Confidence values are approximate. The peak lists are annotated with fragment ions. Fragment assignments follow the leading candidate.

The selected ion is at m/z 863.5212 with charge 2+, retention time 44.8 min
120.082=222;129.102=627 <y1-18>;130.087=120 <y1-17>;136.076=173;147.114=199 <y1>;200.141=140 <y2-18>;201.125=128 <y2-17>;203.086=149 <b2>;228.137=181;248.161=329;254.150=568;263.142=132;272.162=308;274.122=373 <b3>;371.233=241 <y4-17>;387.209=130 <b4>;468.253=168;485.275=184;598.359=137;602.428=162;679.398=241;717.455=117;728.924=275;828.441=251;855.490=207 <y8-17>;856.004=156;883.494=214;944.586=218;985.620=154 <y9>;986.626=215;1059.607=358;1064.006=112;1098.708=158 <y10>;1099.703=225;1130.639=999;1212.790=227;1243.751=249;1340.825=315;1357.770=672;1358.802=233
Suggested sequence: AMAIQLIINKELGLAK 90%
Modified residues: none
Formula: C78H140N20O21S
Theoretical neutral mass: 1725.0223 Da
Explained intensity: 26%
Bonds covered: 6 of 15
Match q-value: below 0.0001
Protein match: Fused isobutyryl-CoA mutase (icmF, F0RHS9)
Protein positions: 975-990

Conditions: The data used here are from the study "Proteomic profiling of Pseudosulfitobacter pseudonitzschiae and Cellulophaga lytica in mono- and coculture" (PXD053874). Organisms in this study: Cellulophaga lytica and Pseudosulfitobacter pseudonitzschiae. Recorded for this sample: material: cells from agar colonies; medium: RMAR agar (1.2% agar). Peptides were produced with trypsin as the protease. MS/MS on Orbitrap Exploris 480, fragmentation by HCD.